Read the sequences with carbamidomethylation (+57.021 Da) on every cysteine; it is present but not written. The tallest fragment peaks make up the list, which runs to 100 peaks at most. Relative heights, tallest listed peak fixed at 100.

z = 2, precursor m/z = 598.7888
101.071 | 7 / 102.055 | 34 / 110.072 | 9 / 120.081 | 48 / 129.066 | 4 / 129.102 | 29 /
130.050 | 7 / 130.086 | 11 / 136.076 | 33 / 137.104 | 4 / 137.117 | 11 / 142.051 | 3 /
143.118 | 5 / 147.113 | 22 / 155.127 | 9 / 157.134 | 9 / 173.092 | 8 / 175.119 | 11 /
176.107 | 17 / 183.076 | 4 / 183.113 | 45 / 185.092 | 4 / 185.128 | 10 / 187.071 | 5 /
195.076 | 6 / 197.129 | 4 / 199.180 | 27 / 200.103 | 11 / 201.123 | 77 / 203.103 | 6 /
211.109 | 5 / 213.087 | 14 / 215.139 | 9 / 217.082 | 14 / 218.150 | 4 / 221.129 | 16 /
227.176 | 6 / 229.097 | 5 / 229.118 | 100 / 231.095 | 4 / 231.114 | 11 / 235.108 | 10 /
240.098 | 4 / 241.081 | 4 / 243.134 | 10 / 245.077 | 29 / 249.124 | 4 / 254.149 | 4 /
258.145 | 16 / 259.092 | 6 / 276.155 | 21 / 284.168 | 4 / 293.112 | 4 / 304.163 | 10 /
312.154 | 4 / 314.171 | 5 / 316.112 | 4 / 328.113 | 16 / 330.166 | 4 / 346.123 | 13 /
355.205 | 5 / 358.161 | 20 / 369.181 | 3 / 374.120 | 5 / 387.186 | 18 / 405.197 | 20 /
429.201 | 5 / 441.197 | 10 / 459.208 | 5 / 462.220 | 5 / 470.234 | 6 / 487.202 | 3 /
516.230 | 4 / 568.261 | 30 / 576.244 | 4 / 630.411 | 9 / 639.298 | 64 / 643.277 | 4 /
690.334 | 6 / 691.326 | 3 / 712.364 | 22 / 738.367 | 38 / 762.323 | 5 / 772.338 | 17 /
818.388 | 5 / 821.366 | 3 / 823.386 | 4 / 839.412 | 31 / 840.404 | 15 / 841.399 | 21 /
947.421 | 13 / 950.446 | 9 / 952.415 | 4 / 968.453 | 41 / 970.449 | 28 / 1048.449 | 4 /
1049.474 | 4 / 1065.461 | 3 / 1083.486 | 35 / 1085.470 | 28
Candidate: LDETVAYEQ(+0.98)K, 0.99
Mods: deamidation on Q9; Molecular formula: C52H81N11O21; Cleavages seen: 9 of 9; Taxon: Homo sapiens; Neutral mass: 1195.563 Da; Order not fixed by the main ion series: none
Labelled peaks: 147.113 (y1) | 276.155 (y2) | 405.197 (y3) | 568.261 (y4) | 639.298 (y5) | 738.367 (y6) | 839.412 (y7) | 968.453 (y8) | 1083.486 (y9) | 229.118 (b2) | 358.161 (b3) | 459.208 (b4) | 129.102 (y1-H2O) | 130.086 (y1-NH3) | 258.145 (y2-H2O) | 387.186 (y3-H2O) | 950.446 (y8-H2O) | 211.109 (b2-H2O) | 441.197 (b4-H2O) | 201.123 (a2) | 330.166 (a3) | 203.103 (int ET-CO) | 213.087 (int ET-H2O) | 217.082 (int DE-CO) | 231.095 (int ET) | 235.108 (int AY) | 241.081 (int EQ(+0.98)-H2O) | 245.077 (int DE) | 259.092 (int EQ(+0.98)) | 293.112 (int YE) | 328.113 (int DET-H2O) | 346.123 (int DET) | 102.055 (immonium E) | 136.076 (immonium Y)

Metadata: The specimen is from Homo sapiens. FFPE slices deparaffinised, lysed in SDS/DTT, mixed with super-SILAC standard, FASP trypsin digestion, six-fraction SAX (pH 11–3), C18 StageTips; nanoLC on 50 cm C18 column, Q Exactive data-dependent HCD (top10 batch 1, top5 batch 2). The sample: material: formalin-fixed paraffin-embedded tumor tissue; clinical group: diffuse large B-cell lymphoma; mixed: patient tumor and super-SILAC cell line standard; extract: tryptic peptides, strong anion exchange fractionation. Proteins were proteolysed with trypsin. Peptides were fragmented with HCD.